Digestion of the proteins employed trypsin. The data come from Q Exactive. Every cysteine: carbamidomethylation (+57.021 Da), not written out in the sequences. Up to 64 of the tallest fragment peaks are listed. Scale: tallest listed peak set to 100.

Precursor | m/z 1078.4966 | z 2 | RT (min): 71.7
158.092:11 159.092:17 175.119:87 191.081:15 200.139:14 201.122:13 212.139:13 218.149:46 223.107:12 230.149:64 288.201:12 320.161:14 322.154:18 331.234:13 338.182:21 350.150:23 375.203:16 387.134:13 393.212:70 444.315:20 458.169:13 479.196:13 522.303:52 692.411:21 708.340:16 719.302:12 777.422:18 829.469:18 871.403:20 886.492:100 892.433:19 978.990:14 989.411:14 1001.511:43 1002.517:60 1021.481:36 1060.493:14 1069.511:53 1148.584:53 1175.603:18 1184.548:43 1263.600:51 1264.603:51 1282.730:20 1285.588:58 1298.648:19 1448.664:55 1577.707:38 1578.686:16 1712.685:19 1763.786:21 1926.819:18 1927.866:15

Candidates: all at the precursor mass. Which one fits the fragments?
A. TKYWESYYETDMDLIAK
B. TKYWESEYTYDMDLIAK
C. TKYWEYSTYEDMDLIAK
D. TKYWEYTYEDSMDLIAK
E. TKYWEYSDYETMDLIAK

The answer is D, TKYWEYTYEDSMDLIAK. Matched b and y ions stand at 11 for A, 12 for B, 13 for C, 17 for D and 13 for E.

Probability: 0.99
Assigned peaks:
m/z 159.09: Imm-W
m/z 200.14: y(2)-H2O
m/z 201.12: y(2)-NH3
m/z 212.14: b(2)-H2O
m/z 218.15: y(2)
m/z 230.15: b(2)
m/z 322.15: int. YW-CO
m/z 331.23: y(3)
m/z 350.15: int. YW
m/z 375.20: b(3)-H2O
m/z 393.21: b(3)
m/z 444.32: y(4)
m/z 708.34: b(5)
m/z 777.42: y(7)
m/z 871.40: b(6)
m/z 892.43: y(8)
m/z 1021.48: y(9)
m/z 1069.51: precursor-H2O^2
m/z 1184.55: y(10)
m/z 1285.59: y(11)
m/z 1448.66: y(12)
m/z 1577.71: y(13)
m/z 1712.69: b(13)
m/z 1763.79: y(14)
m/z 1926.82: y(15)